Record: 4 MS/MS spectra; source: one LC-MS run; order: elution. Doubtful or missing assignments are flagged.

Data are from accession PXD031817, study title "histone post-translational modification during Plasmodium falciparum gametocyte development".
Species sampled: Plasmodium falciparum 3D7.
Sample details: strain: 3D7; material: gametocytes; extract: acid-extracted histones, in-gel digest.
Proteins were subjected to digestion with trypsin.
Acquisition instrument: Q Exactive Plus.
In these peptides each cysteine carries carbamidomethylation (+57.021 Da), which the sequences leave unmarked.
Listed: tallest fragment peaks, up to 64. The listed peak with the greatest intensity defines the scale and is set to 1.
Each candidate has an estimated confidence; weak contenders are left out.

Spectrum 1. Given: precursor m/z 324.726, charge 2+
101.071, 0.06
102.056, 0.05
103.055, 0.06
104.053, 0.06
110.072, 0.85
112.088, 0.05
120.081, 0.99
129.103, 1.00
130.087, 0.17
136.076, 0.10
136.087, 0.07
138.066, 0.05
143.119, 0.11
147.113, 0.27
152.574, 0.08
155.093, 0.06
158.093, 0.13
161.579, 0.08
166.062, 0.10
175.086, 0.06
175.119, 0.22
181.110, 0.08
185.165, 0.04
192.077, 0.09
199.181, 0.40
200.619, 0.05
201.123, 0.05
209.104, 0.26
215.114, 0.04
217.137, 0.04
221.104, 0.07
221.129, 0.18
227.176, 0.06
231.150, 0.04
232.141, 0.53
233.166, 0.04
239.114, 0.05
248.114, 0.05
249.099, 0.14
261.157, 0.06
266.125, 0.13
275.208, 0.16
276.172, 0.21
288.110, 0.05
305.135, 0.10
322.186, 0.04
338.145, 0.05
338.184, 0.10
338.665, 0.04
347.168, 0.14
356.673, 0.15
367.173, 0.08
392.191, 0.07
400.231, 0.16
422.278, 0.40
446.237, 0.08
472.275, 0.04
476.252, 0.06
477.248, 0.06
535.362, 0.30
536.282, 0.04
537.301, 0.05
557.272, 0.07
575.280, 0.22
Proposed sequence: none found
Neutral mass: 647.437 Da

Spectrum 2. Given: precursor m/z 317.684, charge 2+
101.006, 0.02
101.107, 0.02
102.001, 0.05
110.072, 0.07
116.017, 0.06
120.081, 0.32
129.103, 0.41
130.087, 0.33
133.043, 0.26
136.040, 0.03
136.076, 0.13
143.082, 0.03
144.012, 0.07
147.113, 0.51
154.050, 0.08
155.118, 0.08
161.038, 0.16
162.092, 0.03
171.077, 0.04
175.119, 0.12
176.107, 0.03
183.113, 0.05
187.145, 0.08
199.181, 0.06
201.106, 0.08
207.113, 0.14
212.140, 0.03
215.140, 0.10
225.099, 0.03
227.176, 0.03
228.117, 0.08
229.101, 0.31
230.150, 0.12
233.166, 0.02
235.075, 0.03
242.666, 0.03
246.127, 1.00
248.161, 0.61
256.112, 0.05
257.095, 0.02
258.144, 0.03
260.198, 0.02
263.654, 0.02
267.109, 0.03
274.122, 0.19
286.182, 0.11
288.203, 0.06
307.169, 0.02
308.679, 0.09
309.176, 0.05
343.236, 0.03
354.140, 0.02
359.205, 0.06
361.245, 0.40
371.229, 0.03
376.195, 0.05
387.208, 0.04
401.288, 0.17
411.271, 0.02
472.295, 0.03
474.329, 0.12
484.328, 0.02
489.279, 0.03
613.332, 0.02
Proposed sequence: none found
Neutral mass: 633.353 Da

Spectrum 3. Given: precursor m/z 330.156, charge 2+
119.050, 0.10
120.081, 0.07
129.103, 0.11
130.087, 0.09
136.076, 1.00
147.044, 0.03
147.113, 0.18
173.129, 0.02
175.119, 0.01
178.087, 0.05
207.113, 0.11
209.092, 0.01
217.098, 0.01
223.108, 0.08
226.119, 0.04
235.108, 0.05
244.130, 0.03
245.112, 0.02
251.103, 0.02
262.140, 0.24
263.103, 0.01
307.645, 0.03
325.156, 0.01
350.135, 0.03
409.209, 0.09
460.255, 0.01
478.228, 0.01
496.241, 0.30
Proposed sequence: unknown
Neutral mass: 658.297 Da

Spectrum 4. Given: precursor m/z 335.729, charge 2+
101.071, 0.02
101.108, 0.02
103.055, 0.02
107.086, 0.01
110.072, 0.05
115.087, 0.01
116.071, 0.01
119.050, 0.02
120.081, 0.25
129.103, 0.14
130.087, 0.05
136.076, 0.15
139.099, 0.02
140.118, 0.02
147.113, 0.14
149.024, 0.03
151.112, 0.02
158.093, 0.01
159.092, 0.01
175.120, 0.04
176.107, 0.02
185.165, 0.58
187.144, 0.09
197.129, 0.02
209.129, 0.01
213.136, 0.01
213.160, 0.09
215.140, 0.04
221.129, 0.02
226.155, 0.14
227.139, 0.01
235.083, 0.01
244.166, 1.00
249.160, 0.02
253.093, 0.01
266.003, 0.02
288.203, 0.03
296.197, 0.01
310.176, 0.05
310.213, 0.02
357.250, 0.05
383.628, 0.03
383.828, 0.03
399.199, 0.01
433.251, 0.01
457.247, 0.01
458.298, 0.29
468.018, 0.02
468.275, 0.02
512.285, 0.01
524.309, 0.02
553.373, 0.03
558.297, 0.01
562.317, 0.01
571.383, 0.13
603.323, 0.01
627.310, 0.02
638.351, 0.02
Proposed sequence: no confident match
Neutral mass: 669.443 Da